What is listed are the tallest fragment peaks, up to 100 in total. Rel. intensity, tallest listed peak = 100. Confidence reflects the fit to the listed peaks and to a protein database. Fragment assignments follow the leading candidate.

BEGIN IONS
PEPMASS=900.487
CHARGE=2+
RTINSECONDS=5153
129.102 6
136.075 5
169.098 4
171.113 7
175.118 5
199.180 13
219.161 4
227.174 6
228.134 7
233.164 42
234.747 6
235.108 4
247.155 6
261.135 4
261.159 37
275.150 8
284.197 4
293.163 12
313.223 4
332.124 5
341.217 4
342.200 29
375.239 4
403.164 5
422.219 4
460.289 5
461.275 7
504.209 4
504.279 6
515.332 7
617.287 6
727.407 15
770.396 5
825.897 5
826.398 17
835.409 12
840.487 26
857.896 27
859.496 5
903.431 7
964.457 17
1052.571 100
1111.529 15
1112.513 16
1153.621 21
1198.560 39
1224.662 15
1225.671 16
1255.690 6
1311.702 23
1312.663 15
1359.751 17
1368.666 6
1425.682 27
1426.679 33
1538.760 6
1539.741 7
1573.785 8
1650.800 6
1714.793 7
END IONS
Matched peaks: [(175.118, "y1"), (199.180, "a2"), (227.174, "b2"), (341.217, "int QVL"), (342.200, "b3"), (515.332, "y4"), (727.407, "y6"), (840.487, "y7"), (1052.571, "y9"), (1153.621, "y10"), (1224.662, "y11"), (1225.671, "y11 iso1"), (1311.702, "y12"), (1573.785, "y14")]
Best match: ILDFSATPDLPDQVLR (probable, 90%)
Formula: C81H130N20O26; Monoisotopic mass: 1798.9465 Da; Matched intensity: 37%; Bond coverage: 10 of 15; Species: Homo sapiens

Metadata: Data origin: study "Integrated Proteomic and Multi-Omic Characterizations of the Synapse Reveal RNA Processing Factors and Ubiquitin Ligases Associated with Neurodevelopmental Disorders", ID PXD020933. The study's record names Homo sapiens and Mus musculus. The study maps the composition of the excitatory synapse by proteomics of postsynaptic density (PSD) preparations from human iPSC-derived induced neurons and third-trimester fetal human cortex. It also maps the interactors of the neurodevelopmental disorder proteins CUL3 and DDX3X by immunoprecipitation from adult mouse cortex, with IgG as control. Recorded for this sample: material: fetal cortex; time: third trimester; extract: postsynaptic density fraction. The peptides come from proteins digested with trypsin. Precursors were fragmented using HCD; instrument: Q Exactive.